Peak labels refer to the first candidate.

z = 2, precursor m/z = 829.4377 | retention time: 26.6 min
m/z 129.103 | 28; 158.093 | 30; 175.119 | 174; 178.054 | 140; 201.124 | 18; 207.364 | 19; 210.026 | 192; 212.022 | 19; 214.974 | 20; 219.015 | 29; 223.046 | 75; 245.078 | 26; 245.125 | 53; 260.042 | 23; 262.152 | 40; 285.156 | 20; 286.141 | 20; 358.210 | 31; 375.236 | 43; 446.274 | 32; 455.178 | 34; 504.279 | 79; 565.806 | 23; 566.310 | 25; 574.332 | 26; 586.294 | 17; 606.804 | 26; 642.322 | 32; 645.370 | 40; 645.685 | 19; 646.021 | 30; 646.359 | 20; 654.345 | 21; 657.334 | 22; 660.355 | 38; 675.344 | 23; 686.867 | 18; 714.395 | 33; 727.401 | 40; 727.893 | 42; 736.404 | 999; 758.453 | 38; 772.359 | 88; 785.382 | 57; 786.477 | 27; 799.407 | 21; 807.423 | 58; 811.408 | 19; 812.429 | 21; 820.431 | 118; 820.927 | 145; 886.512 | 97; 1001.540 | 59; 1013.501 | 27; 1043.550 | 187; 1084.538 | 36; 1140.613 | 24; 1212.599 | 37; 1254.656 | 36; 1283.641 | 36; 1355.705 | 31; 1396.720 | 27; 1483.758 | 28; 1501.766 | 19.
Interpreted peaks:
- 158.093: y1-NH3
- 175.119: y1
- 201.124: int. VT
- 245.125: y2-NH3
- 262.152: y2
- 286.141: b3
- 358.210: y3-NH3
- 375.236: y3
- 446.274: y4
- 574.332: y5
- 606.804: b11²⁺
- 642.322: b12²⁺
- 645.370: y6
- 657.334: b6
- 686.867: y12²⁺
- 727.401: y13-H2O²⁺
- 727.893: y13-NH3²⁺
- 736.404: y13²⁺
- 758.453: y7
- 772.359: b7
- 820.431: precursor-H2O²⁺
- 820.927: precursor-NH3²⁺
- 886.512: y8
- 1001.540: y9
- 1013.501: b9
- 1084.538: b10
- 1140.613: y10-NH3
- 1212.599: b11
- 1254.656: y11-NH3
- 1283.641: b12
- 1355.705: y12-NH3
- 1396.720: b13
- 1483.758: b14
Interpretation: ADVTNRDQLAQALSR (0.99)
Elemental formula: C67H116N24O25 | Theoretical neutral mass: 1656.8543 Da | Precursor error: +3.9 ppm | Explained intensity: 65% | Bonds covered: 11 of 14 | Taxon: Candidatus Nitrospira | Order taken from the database: A1-D2, T4-R6

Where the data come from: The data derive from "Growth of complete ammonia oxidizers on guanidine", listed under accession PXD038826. Biological source: Candidatus Nitrospira inopinata. Cells lysed in urea/thiourea, reduced with DTT, alkylated with iodoacetamide, trypsin digested, desalted on C18 ZipTips; nanoLC-MS on Q Exactive HF, Orbitrap MS 350-1550 m/z at 120,000 resolution. The peptides result from digestion with trypsin. Note that the data were acquired on Q Exactive HF with HCD fragmentation.